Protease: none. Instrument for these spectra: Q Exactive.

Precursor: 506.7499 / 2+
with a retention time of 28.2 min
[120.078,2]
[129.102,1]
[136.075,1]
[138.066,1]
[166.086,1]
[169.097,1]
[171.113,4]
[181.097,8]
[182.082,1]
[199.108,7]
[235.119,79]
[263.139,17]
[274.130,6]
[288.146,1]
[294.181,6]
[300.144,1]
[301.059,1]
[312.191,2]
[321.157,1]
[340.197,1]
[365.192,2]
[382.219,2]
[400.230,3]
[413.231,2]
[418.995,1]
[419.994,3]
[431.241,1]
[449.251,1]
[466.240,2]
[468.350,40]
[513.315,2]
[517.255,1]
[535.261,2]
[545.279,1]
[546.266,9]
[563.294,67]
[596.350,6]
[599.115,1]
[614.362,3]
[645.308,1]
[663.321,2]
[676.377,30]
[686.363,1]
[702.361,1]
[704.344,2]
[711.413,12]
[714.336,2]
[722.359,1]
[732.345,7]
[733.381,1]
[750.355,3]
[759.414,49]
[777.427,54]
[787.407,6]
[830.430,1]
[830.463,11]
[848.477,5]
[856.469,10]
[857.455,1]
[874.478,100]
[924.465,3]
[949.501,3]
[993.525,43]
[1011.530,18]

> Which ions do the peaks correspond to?
166.086 y1 +F; 263.139 y2 +P; 235.119 b2 +HP; 535.261 b5 +ATQ; 663.321 b6 +Q; 750.355 b7 +S; 288.146 b3-18; 517.255 b5-18; 645.308 b6-18; 732.345 b7-18; 722.359 a7

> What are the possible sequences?
HPATQQSPF (confident, 99%)
Another precursor seems to contribute: HPTLPAGRY, 2+, precursor 506.28. Ions: 182.082 y1; 449.251 b4; 466.240 y4; 563.294 y5; 676.377 y6; 777.427 y7; 830.463 b8; 874.478 y8